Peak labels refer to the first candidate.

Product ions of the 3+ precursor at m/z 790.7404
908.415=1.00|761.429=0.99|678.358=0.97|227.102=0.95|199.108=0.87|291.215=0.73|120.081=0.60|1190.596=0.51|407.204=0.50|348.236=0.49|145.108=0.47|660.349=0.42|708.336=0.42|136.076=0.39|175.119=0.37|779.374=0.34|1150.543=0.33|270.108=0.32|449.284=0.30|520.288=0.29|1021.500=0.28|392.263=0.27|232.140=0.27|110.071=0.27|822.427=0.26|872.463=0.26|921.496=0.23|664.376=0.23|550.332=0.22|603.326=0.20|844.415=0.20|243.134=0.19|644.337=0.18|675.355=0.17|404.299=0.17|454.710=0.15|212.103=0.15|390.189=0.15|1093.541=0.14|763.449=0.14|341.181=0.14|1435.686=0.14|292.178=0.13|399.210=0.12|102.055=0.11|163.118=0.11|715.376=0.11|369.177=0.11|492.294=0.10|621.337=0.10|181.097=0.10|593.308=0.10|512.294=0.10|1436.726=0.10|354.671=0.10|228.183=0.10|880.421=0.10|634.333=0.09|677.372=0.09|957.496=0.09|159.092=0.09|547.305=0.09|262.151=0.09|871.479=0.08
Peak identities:
- b7, 908.415
- y6, 761.429
- y1, 291.215
- imm F, 120.081
- y2, 348.236
- intact tag, 145.108
- b5, 708.336
- b6, 779.374
- b9, 1150.543
- y3, 449.284
- b8, 1021.500
- y7-17, 872.463
- y5, 664.376
- y4, 550.332
- b7-64, 844.415
- b5-64, 644.337
- imm E, 102.055
- b6-64, 715.376
- b4, 593.308
- a7, 880.421
- b8-64, 957.496
- y7-18, 871.479
Putative peptide: [iTRAQ4plex]-VTTM[Oxidation]DAELEFAIQPNTTGK[iTRAQ4plex]
Confidence: 99%
Modified residues: an iTRAQ 4-plex tag on the N-terminus, oxidation on M4 and an iTRAQ 4-plex tag on K19 | Error: -1.5 ppm | Backbone bonds with an ion: 12 of 18 | Residues whose order the peaks leave open: V1-M4, F10-Q13

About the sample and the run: The sample derives from Mus musculus. The digestion used trypsin. Note that the instrument was Q Exactive.